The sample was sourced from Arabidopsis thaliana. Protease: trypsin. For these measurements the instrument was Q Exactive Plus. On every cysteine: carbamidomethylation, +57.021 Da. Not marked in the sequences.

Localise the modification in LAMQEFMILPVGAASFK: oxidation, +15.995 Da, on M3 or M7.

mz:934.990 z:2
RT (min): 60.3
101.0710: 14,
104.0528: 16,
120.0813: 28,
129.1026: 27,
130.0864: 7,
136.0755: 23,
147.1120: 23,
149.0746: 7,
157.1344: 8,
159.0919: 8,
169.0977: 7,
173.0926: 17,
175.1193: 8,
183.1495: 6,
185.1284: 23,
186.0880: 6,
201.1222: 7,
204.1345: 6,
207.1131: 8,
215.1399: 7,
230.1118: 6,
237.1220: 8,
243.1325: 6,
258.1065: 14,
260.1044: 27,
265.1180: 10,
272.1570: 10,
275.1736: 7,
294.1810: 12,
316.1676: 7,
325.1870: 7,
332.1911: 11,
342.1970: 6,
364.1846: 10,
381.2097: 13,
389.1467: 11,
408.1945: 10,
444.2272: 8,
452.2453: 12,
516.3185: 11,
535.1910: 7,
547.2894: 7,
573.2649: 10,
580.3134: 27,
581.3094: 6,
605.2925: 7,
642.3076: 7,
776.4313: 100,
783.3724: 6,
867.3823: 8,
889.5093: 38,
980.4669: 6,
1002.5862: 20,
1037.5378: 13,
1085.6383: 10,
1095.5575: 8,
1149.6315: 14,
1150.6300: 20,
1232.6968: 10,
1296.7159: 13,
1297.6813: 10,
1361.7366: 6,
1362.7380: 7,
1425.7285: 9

There is a fit between b5 at 573.2649, y11 at 1149.6315 and y12 at 1296.7159 and M7, and none between b5 at 573.2649, y11 at 1149.6315 and y12 at 1296.7159 and M3. It sits on M7: LAMQEFM(+15.99)ILPVGAASFK.

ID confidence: near certain, 99%
Fragment assignments:
y1: 147.1120
y2: 294.1810
y3: 381.2097
y4: 452.2453
y6: 580.3134
y8: 776.4313
y9: 889.5093
y10: 1002.5862
y11: 1149.6315
y12: 1296.7159
y13: 1425.7285
b2: 185.1284
b3: 316.1676
b4: 444.2272
b5: 573.2649
b7: 867.3823
b8: 980.4669
y1-H2O: 129.1026
y1-NH3: 130.0864
y3-NH3: 364.1846
y11-CH4SO: 1085.6383
y12-CH4SO: 1232.6968
y13-CH4SO: 1361.7366
a2: 157.1344
internal-AAS: 230.1118
internal-QE: 258.1065
internal-MQ: 260.1044
internal-PVGA: 325.1870
internal-MQE: 389.1467
internal-FM(+15.99)I: 408.1945
Q immonium: 101.0710
M immonium: 104.0528
F immonium: 120.0813
y11 M+1: 1150.6300
y13-CH4SO M+1: 1362.7380